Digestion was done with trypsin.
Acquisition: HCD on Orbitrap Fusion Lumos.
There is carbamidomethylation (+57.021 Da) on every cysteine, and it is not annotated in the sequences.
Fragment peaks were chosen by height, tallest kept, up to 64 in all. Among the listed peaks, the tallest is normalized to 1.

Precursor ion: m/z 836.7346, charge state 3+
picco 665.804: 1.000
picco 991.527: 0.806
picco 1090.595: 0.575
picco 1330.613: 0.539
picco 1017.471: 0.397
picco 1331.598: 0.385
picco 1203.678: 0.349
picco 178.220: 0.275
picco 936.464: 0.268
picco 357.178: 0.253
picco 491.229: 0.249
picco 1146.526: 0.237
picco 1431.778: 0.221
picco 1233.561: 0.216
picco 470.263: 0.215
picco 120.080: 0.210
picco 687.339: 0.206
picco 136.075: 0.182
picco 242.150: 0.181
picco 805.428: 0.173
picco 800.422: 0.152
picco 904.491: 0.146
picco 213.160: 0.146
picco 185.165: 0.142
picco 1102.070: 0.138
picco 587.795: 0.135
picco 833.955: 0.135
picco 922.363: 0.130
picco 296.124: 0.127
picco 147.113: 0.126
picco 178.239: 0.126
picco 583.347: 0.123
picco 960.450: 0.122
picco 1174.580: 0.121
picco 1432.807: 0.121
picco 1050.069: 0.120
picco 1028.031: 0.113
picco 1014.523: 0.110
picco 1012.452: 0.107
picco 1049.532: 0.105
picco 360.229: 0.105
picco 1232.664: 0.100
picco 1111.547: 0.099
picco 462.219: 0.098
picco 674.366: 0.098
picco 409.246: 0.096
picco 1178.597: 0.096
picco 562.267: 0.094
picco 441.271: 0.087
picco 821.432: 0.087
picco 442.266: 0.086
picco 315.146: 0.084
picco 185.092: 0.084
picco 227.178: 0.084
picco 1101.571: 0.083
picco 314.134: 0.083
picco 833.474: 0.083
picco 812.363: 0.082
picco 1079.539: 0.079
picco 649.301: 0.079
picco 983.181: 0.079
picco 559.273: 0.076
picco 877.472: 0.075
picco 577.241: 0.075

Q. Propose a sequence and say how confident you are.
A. LVFWQFDLEPSEGCLYDYVK (confidence 99%)

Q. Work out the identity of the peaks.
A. 120.080 (Imm-F), 136.075 (Imm-Y), 147.113 (y1), 185.165 (a2), 213.160 (b2), 296.124 (int. EPS-H2O), 314.134 (int. EPS), 360.229 (b3), 409.246 (y3), 577.241 (int. WQFD), 665.804 (y11²⁺), 674.366 (b5), 687.339 (y5), 800.422 (y6), 821.432 (b6), 936.464 (b7), 960.450 (y7), 1017.471 (y8), 1049.532 (b8), 1146.526 (y9), 1178.597 (b9), 1233.561 (y10), 1330.613 (y11)

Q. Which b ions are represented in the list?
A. b2, b3, b5, b6, b7, b8 and b9.

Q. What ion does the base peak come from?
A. The identity of the m/z 665.804 peak is y11²⁺: the last 11 residues (PSEGCLYDYVK), charge 2+.

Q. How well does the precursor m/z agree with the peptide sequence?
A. The m/z calculates to 836.7312, so the error is +4.0 ppm.